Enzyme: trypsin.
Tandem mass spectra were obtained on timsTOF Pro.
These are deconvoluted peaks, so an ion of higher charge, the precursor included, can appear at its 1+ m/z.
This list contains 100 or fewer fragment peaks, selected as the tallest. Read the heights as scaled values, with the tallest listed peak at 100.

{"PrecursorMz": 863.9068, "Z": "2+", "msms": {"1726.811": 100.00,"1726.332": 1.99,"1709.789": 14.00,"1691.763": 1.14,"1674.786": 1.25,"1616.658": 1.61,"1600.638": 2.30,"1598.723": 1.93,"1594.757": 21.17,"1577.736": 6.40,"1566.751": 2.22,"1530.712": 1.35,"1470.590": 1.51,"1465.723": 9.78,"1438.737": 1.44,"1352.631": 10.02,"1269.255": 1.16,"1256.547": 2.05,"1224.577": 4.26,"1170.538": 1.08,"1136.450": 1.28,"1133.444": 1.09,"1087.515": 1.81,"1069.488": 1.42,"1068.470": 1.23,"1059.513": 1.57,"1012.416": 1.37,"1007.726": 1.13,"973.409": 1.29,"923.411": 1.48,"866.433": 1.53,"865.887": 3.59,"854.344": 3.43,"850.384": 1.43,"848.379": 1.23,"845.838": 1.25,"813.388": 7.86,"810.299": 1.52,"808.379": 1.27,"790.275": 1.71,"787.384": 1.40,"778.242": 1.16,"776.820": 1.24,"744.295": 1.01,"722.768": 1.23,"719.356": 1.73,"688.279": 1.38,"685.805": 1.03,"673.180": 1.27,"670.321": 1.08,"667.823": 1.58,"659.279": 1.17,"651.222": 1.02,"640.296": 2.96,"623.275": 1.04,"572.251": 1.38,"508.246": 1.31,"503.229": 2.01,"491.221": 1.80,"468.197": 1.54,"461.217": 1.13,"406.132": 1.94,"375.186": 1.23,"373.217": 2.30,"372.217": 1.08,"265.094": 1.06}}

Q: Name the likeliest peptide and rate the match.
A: KVNESTQNWHQLEN [very high, 99%]

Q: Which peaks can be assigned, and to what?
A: 1726.81 [prec], 1594.76 [b13], 1352.63 [b11], 1465.72 [b12], 1577.74 [b13-NH3], 1224.58 [b10], 640.30 [y5], 1256.55 [y10], 1598.72 [y13], 1087.52 [b9], 667.82 [b11-H2O^2], 1059.51 [a9], 923.41 [y7-NH3], 1069.49 [b9-H2O], 787.38 [b7], 508.25 [internal-HQLE], 808.38 [y6-H2O], 1068.47 [y8], 375.19 [y3], 623.28 [y5-NH3]

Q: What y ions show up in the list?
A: y3, y5, y8, y10 and y13.